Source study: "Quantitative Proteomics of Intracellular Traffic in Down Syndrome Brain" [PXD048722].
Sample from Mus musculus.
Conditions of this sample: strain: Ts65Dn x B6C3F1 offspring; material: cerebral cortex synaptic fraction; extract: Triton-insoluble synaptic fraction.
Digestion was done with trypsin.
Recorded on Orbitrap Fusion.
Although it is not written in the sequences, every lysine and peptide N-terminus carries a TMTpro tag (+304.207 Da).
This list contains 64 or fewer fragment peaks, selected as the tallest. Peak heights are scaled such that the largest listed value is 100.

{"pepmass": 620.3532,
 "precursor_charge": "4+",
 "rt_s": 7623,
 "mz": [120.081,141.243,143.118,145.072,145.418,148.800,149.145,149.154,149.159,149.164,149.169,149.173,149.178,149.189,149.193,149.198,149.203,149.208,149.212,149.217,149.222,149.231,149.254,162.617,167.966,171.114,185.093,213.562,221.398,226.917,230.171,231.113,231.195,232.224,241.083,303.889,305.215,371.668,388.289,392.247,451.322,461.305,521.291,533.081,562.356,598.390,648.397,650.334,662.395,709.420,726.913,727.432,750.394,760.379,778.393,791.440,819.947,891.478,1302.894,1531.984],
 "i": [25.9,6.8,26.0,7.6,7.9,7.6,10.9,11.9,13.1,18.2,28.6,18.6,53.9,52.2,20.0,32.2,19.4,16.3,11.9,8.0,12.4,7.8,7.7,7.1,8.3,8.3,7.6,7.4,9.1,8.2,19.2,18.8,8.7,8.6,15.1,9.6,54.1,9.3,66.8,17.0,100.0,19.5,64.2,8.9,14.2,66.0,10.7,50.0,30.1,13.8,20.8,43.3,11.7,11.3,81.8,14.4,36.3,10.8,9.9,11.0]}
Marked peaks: 120.081 is imm F, 143.118 is int. GI-CO, 171.114 is int. GI, 305.215 is intact tag, 392.247 is b1, 451.322 is y1, 521.291 is b2, 562.356 is int. KE, 598.390 is y2, 650.334 is b3, 662.395 is b6 2+, 709.420 is y3-H2O, 726.913 is b7 2+, 727.432 is y3, 750.394 is a4, 760.379 is b4-H2O, 778.393 is b4, 791.440 is b8 2+, 819.947 is b9 2+, 891.478 is b5
Interpretation: SEEQLKEEGIEFK (99%)
PTMs: only the fixed ones
Elemental formula: C92[13C]21H183N19[15N]6O35
Error: +0.1 ppm
Intensity explained: 52%
Bond coverage: 12 of 12
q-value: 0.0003
Stretches of unproven order: none